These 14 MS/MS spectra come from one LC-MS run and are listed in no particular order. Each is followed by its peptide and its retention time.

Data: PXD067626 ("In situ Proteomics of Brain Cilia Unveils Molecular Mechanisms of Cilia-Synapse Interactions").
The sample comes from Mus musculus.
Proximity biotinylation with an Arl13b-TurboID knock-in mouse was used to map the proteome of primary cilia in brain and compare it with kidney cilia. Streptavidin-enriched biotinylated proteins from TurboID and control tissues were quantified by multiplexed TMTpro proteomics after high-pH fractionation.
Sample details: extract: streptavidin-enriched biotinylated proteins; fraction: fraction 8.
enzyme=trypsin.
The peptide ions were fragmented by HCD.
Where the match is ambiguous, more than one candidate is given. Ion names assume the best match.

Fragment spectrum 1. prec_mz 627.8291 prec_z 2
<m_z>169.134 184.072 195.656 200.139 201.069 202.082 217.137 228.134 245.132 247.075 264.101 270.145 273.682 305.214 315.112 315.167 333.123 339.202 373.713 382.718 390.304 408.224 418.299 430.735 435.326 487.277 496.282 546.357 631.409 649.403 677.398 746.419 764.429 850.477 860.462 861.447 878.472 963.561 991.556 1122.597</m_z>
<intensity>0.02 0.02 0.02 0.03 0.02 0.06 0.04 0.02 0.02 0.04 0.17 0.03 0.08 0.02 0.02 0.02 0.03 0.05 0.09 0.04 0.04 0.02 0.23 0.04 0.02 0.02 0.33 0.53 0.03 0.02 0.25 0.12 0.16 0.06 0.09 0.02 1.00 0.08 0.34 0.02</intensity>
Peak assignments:
- internal SN-H2O, 184.072
- internal NL-CO, 200.139
- internal SN, 202.082
- internal LM-CO, 217.137
- internal NL, 228.134
- internal LM, 245.132
- y2-NH3, 247.075
- y2, 264.101
- cleaved tag, 305.214
- internal MSN-H2O, 315.112
- internal SNL, 315.167
- internal MSN, 333.123
- a1, 390.304
- b1, 418.299
- b2, 546.357
- a3, 649.403
- b3, 677.398
- b4-H2O, 746.419
- b4, 764.429
- a5, 850.477
- b5-H2O, 860.462
- b5-NH3, 861.447
- b5, 878.472
- a6, 963.561
- b6, 991.556
- b7, 1122.597
Top candidate: [TMTpro]-IQMSNLMN
Match probability: 99%
Recorded at 63.4 min

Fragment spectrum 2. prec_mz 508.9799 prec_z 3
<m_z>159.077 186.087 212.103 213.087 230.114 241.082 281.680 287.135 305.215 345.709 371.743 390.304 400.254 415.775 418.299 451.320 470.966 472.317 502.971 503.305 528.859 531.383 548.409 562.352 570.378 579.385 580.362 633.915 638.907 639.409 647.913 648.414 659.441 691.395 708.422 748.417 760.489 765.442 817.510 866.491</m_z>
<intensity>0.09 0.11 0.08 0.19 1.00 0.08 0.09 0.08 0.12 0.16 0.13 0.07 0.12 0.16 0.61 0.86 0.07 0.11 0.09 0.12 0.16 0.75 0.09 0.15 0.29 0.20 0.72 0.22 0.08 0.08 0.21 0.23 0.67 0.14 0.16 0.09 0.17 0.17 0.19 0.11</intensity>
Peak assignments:
- internal TG, 159.077
- internal GQ, 186.087
- internal QT-H2O, 212.103
- internal QT, 230.114
- y2-H2O²⁺, 281.680
- internal QTG, 287.135
- cleaved tag, 305.215
- y3-H2O²⁺, 345.709
- a1, 390.304
- b1, 418.299
- y1, 451.320
- precursor-H2O³⁺, 502.971
- precursor-NH3³⁺, 503.305
- b2, 531.383
- y2-H2O, 562.352
- y2, 580.362
- b3, 659.441
- y3-NH3, 691.395
- y3, 708.422
- y4-NH3, 748.417
- b4, 760.489
- y4, 765.442
- b5, 817.510
- y5, 866.491
Top candidate: [TMTpro]-LLQTGQEK[TMTpro]
Match probability: 99%
Recorded at 42.4 min

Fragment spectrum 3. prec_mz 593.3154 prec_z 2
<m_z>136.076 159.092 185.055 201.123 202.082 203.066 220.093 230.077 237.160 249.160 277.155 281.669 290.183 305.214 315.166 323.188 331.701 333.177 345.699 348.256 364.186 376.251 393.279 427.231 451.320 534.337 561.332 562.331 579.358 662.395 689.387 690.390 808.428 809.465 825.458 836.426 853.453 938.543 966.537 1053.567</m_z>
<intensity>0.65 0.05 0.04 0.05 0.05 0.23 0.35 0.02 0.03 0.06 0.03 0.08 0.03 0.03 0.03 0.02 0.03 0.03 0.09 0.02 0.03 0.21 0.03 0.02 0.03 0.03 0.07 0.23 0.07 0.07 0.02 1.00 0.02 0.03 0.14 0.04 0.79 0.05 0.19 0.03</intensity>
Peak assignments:
- Y immonium, 136.076
- W immonium, 159.092
- internal LS, 201.123
- y2-H2O, 202.082
- y2-NH3, 203.066
- y2, 220.093
- internal YL-CO, 249.160
- internal YL, 277.155
- cleaved tag, 305.214
- y3-H2O, 315.166
- y3, 333.177
- a1, 348.256
- internal YLS, 364.186
- b1, 376.251
- a2, 534.337
- b2, 562.331
- a3, 662.395
- b3, 690.390
- a4, 825.458
- b4-NH3, 836.426
- b4, 853.453
- a5, 938.543
- b5, 966.537
- b6, 1053.567
Top candidate: [TMTpro]-AWQYLSN
Match probability: 99%
Recorded at 58.4 min

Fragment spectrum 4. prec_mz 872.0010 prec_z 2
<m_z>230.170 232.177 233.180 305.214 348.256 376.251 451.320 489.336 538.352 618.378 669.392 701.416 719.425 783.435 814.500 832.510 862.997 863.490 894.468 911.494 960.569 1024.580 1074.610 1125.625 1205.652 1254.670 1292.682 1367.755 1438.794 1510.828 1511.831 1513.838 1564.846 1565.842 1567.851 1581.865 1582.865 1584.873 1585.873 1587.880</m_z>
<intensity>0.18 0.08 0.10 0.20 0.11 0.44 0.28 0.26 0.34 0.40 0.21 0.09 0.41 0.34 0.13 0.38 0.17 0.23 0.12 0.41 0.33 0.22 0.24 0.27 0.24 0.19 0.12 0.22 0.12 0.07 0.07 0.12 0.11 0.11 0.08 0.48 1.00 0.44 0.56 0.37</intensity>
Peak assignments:
- cleaved tag, 305.214
- a1, 348.256
- b1, 376.251
- y1, 451.320
- b2, 489.336
- y2, 538.352
- b3, 618.378
- y3, 669.392
- b4-H2O, 701.416
- b4, 719.425
- y4, 783.435
- b5-H2O, 814.500
- b5, 832.510
- precursor-H2O²⁺, 862.997
- precursor-NH3²⁺, 863.490
- y5-NH3, 894.468
- y5, 911.494
- b6, 960.569
- y6, 1024.580
- b7, 1074.610
- y7, 1125.625
- b8, 1205.652
- y8, 1254.670
- b9, 1292.682
- y9, 1367.755
Top candidate: [TMTpro]-ALETIQNMSK[TMTpro]
Match probability: 99%
Recorded at 61.3 min

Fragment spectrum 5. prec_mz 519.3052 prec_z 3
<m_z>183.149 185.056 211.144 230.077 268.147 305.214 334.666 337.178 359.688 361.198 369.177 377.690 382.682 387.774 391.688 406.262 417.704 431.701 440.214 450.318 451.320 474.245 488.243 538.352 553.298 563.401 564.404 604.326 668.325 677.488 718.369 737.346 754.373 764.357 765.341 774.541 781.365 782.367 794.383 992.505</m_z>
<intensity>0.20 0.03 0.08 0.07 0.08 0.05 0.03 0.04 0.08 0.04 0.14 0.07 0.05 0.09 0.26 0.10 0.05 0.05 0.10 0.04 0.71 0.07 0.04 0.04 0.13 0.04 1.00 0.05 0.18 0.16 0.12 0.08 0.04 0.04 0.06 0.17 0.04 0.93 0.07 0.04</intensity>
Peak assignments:
- internal PL-CO, 183.149
- internal PL, 211.144
- internal DN, 230.077
- cleaved tag, 305.214
- y4²⁺, 387.774
- b1, 406.262
- internal DNPL, 440.214
- y1, 451.320
- b2, 553.298
- y2, 564.404
- b3-CH4SO, 604.326
- b3, 668.325
- y3, 677.488
- b4-CH4SO, 718.369
- a4, 754.373
- b4-H2O, 764.357
- b4-NH3, 765.341
- y4, 774.541
- b4, 782.367
- b6, 992.505
Top candidate: [TMTpro]-TM[Oxidation]DNPLLK[TMTpro]
Match probability: 99%
Recorded at 46.8 min

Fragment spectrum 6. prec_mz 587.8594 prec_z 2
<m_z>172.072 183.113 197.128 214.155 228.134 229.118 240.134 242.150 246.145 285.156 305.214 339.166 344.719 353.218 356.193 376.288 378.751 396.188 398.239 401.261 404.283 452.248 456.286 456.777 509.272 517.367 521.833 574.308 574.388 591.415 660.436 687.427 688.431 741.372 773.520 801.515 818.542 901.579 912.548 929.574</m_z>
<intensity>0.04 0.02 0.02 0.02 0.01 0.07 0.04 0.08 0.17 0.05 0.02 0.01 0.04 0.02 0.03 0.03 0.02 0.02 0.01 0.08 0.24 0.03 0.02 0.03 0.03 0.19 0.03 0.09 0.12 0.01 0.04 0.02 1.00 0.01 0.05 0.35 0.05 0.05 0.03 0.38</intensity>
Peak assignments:
- internal GN, 172.072
- internal LQ-CO, 214.155
- y2-H2O, 228.134
- y2-NH3, 229.118
- internal LQ, 242.150
- y2, 246.145
- internal LGN, 285.156
- cleaved tag, 305.214
- y3-H2O, 356.193
- a1, 376.288
- internal LGNL, 398.239
- b1, 404.283
- b2, 517.367
- b3, 574.388
- a4, 660.436
- b4, 688.431
- a5, 773.520
- b5, 801.515
- a6, 901.579
- b6-NH3, 912.548
- b6, 929.574
Top candidate: [TMTpro]-VLGNLQLN
Match probability: 99%
Recorded at 70.4 min

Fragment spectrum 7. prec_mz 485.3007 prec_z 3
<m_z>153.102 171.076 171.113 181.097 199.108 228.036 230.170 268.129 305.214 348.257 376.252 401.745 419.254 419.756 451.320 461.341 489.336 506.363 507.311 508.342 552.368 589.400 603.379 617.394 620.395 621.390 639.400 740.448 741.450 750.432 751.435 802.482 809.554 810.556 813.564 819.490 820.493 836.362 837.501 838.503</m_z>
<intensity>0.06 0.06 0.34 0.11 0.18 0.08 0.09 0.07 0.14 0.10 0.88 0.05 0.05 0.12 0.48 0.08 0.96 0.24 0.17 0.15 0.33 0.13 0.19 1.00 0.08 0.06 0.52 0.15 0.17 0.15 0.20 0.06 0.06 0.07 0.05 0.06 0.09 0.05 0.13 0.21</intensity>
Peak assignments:
- internal PT-CO, 171.113
- internal PT-H2O, 181.097
- internal PT, 199.108
- cleaved tag, 305.214
- a1, 348.257
- b1, 376.252
- y5²⁺, 419.254
- y1, 451.320
- a2, 461.341
- b2, 489.336
- y2, 552.368
- a3, 589.400
- b3, 617.394
- y3-H2O, 621.390
- y3, 639.400
- y4, 740.448
- y5-H2O, 819.490
- y5, 837.501
Top candidate: [TMTpro]-ALQPTSTK[TMTpro]
Match probability: 99%
Recorded at 29.0 min

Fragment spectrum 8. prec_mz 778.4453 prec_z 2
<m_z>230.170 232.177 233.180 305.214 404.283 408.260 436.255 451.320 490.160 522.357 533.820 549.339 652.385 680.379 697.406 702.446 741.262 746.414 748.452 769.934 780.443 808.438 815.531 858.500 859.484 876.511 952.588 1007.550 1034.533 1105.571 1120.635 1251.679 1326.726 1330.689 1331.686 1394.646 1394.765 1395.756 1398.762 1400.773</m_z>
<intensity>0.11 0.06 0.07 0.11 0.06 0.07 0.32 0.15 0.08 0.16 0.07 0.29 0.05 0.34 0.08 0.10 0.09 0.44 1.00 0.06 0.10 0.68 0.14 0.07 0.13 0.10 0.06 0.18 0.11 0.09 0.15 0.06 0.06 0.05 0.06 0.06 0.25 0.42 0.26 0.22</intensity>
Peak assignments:
- cleaved tag, 305.214
- a1, 408.260
- b1, 436.255
- y1, 451.320
- y2, 522.357
- b2, 549.339
- a3, 652.385
- b3, 680.379
- y4, 748.452
- precursor-NH3²⁺, 769.934
- a4, 780.443
- b4, 808.438
- y5-H2O, 858.500
- y5-NH3, 859.484
- y5, 876.511
- y6, 1007.550
- b6, 1034.533
- b7, 1105.571
- y7, 1120.635
Top candidate: [TMTpro]-MLMQPEAK[TMTpro]
Match probability: 99%
Recorded at 50.7 min

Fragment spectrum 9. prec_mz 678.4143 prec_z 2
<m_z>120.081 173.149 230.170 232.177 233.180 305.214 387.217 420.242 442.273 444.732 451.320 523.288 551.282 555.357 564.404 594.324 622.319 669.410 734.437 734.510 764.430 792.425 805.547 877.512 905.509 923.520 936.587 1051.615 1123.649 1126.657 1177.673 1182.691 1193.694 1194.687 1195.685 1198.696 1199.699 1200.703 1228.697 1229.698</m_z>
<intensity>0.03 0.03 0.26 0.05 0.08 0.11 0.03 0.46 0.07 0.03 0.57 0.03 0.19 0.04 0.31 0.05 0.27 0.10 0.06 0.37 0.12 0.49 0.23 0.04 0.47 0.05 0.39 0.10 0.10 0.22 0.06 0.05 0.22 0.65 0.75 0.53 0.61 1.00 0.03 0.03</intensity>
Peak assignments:
- cleaved tag, 305.214
- b1, 420.242
- y1, 451.320
- a2, 523.288
- b2, 551.282
- y2, 564.404
- a3, 594.324
- b3, 622.319
- precursor-H2O²⁺, 669.410
- y4, 734.510
- a5, 764.430
- b5, 792.425
- y5, 805.547
- a6, 877.512
- b6, 905.509
- y6, 936.587
Top candidate: [TMTpro]-DMAGLLK[TMTpro]
Match probability: 95%
Recorded at 62.8 min

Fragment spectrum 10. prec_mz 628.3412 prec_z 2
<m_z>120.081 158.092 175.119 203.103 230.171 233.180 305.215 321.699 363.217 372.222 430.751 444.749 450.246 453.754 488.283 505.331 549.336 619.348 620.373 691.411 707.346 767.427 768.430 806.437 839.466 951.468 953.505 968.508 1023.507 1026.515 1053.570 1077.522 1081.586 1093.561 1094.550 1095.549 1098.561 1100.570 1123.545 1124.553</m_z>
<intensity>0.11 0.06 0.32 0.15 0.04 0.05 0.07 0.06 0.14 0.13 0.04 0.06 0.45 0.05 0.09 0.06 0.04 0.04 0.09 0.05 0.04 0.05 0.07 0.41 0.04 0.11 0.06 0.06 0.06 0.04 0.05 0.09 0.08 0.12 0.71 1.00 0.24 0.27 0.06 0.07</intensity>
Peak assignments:
- F immonium, 120.081
- y1-NH3, 158.092
- y1, 175.119
- cleaved tag, 305.215
- y3, 450.246
- b2, 549.336
- b3, 620.373
- b4, 691.411
- y6, 707.346
- b5, 806.437
- b6, 953.505
Top candidate: [TMTpro]-PFAADFQR
Match probability: 99%
Recorded at 48.0 min

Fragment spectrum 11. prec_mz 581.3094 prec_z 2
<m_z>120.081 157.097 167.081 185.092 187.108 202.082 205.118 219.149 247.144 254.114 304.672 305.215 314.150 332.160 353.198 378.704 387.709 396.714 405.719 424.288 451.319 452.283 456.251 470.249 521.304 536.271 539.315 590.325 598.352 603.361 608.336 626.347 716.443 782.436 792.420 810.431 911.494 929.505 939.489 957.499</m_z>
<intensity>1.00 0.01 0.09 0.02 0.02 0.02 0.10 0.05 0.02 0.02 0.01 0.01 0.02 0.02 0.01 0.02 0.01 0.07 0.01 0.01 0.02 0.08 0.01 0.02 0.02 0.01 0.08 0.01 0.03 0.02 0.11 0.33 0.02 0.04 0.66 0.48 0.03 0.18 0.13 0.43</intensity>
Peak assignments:
- F immonium, 120.081
- internal SP-CO, 157.097
- internal SP-H2O, 167.081
- internal SP, 185.092
- y2-H2O, 187.108
- y2, 205.118
- internal FV-CO, 219.149
- internal FV, 247.144
- cleaved tag, 305.215
- internal PSF-H2O, 314.150
- internal PSF, 332.160
- a1, 424.288
- b1, 452.283
- b2-H2O, 521.304
- y5, 536.271
- b2, 539.315
- a3, 598.352
- b3-H2O, 608.336
- b3, 626.347
- a5, 782.436
- b5-H2O, 792.420
- b5, 810.431
- a6, 929.505
- b6-H2O, 939.489
- b6, 957.499
Top candidate: [TMTpro]-FSSPSFVS
Match probability: 98%
Recorded at 60.0 min

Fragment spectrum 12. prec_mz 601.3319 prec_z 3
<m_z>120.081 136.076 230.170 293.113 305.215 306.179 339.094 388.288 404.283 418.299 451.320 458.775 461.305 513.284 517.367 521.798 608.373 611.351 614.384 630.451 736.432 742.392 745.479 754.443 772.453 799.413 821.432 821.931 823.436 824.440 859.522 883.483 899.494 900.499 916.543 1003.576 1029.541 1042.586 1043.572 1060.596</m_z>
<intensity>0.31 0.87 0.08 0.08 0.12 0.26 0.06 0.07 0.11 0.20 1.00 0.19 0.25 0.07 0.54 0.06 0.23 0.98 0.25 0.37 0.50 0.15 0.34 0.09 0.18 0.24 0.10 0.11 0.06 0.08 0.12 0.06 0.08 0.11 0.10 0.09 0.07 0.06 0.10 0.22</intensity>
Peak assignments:
- cleaved tag, 305.215
- y2²⁺, 306.179
- b1, 418.299
- y1, 451.320
- b2, 517.367
- y2, 611.351
- b3, 630.451
- y3, 742.392
- b4, 745.479
- y4, 799.413
- b5, 859.522
- b6, 916.543
- b7, 1003.576
- b8-H2O, 1042.586
- b8-NH3, 1043.572
- b8, 1060.596
Top candidate: [TMTpro]-LVIDNGSGMC[Carbamidomethyl]K[TMTpro]
Match probability: 99%
Recorded at 54.9 min

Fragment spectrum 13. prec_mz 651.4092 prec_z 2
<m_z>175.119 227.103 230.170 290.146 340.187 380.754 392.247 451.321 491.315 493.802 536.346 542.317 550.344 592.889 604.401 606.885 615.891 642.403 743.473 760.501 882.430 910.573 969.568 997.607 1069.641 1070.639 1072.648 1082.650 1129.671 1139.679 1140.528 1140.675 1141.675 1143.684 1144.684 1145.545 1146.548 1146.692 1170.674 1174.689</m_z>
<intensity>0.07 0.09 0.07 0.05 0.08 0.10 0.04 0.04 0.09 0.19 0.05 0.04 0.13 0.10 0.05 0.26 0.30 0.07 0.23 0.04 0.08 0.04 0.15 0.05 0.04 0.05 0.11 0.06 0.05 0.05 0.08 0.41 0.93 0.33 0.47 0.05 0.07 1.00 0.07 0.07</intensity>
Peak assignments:
- internal PEL, 340.187
- b4²⁺, 380.754
- b1, 392.247
- b2, 491.315
- b6²⁺, 493.802
- y5, 542.317
- b7²⁺, 550.344
- b3, 604.401
- b8²⁺, 606.885
- precursor-H2O²⁺, 642.403
- b4-NH3, 743.473
- b4, 760.501
- y8, 910.573
- b6-NH3, 969.568
- b7-NH3, 1082.650
Top candidate: [TMTpro]-SVLRPELLA
Match probability: 99%
Recorded at 65.2 min

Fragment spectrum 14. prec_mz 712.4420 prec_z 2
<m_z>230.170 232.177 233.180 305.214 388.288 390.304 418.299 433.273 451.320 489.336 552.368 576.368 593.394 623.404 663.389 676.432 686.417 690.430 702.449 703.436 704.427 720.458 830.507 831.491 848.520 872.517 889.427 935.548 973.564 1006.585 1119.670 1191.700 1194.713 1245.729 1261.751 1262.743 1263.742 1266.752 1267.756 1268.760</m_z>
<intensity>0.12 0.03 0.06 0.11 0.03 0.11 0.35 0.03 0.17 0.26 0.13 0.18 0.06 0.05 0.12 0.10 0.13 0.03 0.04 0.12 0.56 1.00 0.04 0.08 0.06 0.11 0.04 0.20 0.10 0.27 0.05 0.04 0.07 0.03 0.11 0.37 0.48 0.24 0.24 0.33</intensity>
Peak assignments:
- cleaved tag, 305.214
- a1, 390.304
- b1, 418.299
- y1, 451.320
- b2, 489.336
- y2, 552.368
- b3, 576.368
- y3, 623.404
- a4, 676.432
- b4-H2O, 686.417
- y4-H2O, 702.449
- precursor-H2O²⁺, 703.436
- b4, 704.427
- y4, 720.458
- y5-H2O, 830.507
- y5-NH3, 831.491
- y5, 848.520
- b6, 872.517
- y6, 935.548
- b7, 973.564
- y7, 1006.585
Top candidate: [TMTpro]-LASQPATK[TMTpro]
Match probability: 99%
Recorded at 28.2 min